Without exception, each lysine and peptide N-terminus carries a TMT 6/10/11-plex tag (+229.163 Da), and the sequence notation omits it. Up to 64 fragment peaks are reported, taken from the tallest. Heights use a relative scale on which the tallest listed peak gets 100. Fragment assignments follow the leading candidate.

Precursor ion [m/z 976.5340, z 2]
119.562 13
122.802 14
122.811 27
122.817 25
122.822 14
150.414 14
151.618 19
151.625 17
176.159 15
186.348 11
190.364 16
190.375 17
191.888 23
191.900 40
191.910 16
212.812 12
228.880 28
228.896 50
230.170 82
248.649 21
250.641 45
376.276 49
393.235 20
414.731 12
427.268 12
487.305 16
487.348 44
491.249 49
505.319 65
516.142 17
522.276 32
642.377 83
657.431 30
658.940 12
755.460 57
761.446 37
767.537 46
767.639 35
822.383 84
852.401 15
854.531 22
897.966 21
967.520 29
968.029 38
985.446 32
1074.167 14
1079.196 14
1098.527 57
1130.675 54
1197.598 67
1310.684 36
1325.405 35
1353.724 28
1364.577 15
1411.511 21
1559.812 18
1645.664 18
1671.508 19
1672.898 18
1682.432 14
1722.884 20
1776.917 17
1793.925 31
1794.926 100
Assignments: 230.170 whole tag | 376.276 y1+ | 393.235 b1+ | 487.305 y2-H2O+ | 491.249 int DYLV | 505.319 y2+ | 522.276 b2+ | 642.377 y3+ | 755.460 y4+ | 822.383 b5+ | 854.531 y5+ | 967.520 p-H2O++ | 968.029 p-H2O++ 13C | 985.446 b6+ | 1098.527 b7+ | 1130.675 y7+ | 1197.598 b8+ | 1310.684 b9+ | 1559.812 y11+
Suggested sequence: YEGQDYLVLHEK
Confidence: secure, 99%
Alternatives: none in contention
PTMs: only the fixed ones | Elemental formula: C84[13C]8H140N18[15N]2O26 | Calculated mass: 1951.0457 Da | Matched intensity: 45% | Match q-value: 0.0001 | Species: Lacticaseibacillus rhamnosus | Precursor neutral mass: 1951.053 Da

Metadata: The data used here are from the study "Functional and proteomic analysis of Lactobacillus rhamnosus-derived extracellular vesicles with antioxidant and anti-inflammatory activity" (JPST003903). organism=Lacticaseibacillus rhamnosus. Recorded for this sample: strain: BS-Pro-8 (KCTC 15876BP); material: bacterial vesicles (extracellular vesicles and cell-derived vesicles, pooled); method: TMT 6-plex, nano-LC C18, Orbitrap Exploris 480; tmt channels: extracellular vesicles and cell-derived vesicles. Proteins were digested with trypsin. Frag. method: HCD.